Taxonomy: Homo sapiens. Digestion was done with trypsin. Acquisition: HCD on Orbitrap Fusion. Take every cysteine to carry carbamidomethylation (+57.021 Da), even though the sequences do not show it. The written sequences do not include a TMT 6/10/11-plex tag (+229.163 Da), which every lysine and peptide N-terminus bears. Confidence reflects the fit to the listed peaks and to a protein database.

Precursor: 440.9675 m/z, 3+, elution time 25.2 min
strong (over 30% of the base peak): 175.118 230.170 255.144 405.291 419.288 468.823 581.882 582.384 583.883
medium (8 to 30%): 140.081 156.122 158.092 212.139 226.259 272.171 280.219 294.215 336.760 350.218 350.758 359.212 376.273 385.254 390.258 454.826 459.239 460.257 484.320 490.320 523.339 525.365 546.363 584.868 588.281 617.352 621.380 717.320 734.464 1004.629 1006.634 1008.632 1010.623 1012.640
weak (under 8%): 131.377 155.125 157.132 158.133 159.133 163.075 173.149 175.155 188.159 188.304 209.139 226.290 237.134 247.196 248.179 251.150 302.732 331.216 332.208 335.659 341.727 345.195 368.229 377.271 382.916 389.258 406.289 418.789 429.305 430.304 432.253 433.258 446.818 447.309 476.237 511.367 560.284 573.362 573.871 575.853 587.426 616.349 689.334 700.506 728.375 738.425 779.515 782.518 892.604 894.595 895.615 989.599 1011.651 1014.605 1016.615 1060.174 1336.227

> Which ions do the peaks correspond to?
175.12 [y1 +R]; 272.17 [y2 +P]; 385.25 [y3 +I]; 484.32 [y4 +V]; 621.38 [y5 +H]; 734.46 [y6 +L]; 587.43 [b1 +K]; 294.22 [b1(2+)]; 700.51 [b2 +L]; 350.76 [b2(2+)]; 419.29 [b3(2+) +H]; 468.82 [b4(2+) +V]; 525.37 [b5(2+) +I]; 158.09 [y1-NH3]; 255.14 [y2-NH3]; 368.23 [y3-NH3]; 350.22 [int. LHV]; 230.17 [whole tag]

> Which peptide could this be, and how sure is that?
KLHVIPR
How sure: 99%

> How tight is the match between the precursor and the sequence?
Theoretical m/z = 440.9675, thus error = 0.0 ppm.

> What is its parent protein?
U3 small nucleolar RNA-interacting protein 2 (RRP9, O43818), residues 180 to 186.

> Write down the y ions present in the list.
y1, y2, y3, y4, y5 and y6.